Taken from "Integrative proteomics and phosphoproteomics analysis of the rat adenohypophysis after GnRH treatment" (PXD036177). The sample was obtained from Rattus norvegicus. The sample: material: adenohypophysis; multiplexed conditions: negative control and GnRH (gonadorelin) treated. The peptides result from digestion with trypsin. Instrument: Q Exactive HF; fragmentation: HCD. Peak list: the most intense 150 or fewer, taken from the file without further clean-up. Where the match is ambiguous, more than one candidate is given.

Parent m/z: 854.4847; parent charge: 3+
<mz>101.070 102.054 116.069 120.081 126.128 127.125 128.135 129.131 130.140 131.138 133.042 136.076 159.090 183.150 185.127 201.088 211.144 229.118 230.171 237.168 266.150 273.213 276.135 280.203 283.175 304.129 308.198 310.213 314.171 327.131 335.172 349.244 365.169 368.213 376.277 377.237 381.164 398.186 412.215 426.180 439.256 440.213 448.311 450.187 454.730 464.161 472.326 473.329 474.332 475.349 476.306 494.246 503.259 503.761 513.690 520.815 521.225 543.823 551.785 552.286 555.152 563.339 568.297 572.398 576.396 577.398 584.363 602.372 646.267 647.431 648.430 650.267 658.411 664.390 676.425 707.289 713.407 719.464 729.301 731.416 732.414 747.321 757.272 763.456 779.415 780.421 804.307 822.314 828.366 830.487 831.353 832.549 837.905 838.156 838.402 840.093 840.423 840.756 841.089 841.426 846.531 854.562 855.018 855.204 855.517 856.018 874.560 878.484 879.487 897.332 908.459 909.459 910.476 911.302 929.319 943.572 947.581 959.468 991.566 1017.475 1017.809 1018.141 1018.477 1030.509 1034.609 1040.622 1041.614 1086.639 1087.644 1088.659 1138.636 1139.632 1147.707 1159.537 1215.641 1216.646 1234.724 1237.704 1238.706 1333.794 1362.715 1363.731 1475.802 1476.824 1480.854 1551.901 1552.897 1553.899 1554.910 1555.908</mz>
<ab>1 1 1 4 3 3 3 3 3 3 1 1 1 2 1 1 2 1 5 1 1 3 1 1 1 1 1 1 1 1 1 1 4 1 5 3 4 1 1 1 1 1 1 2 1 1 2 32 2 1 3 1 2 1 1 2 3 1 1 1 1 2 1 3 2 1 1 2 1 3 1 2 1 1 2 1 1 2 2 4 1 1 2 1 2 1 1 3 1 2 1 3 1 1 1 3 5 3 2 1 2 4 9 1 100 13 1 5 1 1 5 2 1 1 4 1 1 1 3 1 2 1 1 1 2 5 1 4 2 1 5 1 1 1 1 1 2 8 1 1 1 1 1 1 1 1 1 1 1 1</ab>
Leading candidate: (+229.16)-SFSLDEPPLFIPDNIATVK(+229.16) 0.90
Elemental formula: C114[13C]8H191N23[15N]2O34; Monoisotopic mass: 2560.4194 Da; Error: +5.0 ppm; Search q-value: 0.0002; Protein: PHD finger protein 3 (Phf3, D3ZKI5); Species: Rattus norvegicus; Observed mass: 2560.432 Da; Residues the ladder does not order: S1-L4, P7-L9, P12-D13, N14-I15
What each peak is: 376.277 (y1), 475.349 (y2), 576.396 (y3), 647.431 (y4), 874.560 (y6), 1086.639 (y8), 543.823 (y8^2), 664.390 (b4), 779.415 (b5), 908.459 (b6), 1215.641 (b9), 1362.715 (b10), 1475.802 (b11), 102.054 (imm(E)), 120.081 (imm(F)), 230.171 (intact tag), 126.128 (tag reporter), 127.125 (tag reporter), 128.135 (tag reporter), 129.131 (tag reporter), 130.140 (tag reporter), 131.138 (tag reporter), 577.398 (y3 13C), 648.430 (y4 13C), 780.421 (b5 13C), 909.459 (b6 13C), 1087.644 (y8 13C), 1216.646 (b9 13C)